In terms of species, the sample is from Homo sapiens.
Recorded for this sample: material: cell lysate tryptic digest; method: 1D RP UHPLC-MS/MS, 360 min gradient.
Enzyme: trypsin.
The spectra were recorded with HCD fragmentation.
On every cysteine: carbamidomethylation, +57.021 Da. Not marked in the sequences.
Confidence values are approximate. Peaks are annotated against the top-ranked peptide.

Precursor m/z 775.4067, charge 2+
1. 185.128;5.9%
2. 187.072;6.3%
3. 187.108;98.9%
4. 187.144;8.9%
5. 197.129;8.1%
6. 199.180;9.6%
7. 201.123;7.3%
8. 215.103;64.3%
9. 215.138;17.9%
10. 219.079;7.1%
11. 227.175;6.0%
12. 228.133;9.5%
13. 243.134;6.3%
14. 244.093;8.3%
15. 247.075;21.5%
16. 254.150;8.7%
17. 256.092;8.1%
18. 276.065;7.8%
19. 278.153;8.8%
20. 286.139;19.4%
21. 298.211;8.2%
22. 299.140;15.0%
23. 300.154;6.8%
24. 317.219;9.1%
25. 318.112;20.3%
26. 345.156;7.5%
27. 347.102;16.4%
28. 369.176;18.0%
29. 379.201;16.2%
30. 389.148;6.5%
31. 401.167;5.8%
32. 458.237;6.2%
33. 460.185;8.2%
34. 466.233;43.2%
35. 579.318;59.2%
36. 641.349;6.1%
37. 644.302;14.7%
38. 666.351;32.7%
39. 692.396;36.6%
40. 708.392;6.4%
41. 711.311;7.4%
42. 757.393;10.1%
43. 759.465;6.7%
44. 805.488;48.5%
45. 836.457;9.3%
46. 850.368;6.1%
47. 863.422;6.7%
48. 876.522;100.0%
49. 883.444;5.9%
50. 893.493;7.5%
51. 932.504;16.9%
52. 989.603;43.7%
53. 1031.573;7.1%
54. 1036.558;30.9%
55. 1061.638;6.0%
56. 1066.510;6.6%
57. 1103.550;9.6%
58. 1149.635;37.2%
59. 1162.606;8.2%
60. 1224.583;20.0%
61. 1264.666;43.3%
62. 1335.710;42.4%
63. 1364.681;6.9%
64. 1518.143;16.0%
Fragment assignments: {"278.15": "y2 +MK", "379.20": "y3 +T", "466.23": "y4 +S", "579.32": "y5 +L", "692.40": "y6 +I", "805.49": "y7 +L", "876.52": "y8 +A", "989.60": "y9 +L", "1149.64": "y10 +C", "1264.67": "y11 +D", "1335.71": "y12 +A", "215.10": "b2 +DV", "286.14": "b3 +A", "401.17": "b4 +D", "187.11": "a2", "185.13": "int LA", "187.07": "int AD", "199.18": "int LI-CO", "201.12": "int LS", "227.18": "int LI", "276.07": "int DC", "298.21": "int LAL", "345.16": "int CLA", "347.10": "int ADC", "389.15": "int DCL", "460.19": "int ADCL"}
ID: DVADCLALILSTMK
Confidence in the match: 99%
Modified residues: only the fixed ones | Molecular formula: C66H116N16O22S2 | Theoretical neutral mass: 1548.7892 Da | Mass error: +6.3 ppm | Explained intensity: 64% | Bonds covered: 11 of 13 | Precursor neutral mass: 1548.799 Da | Order not fixed by the main ion series: D1-V2, M13-K14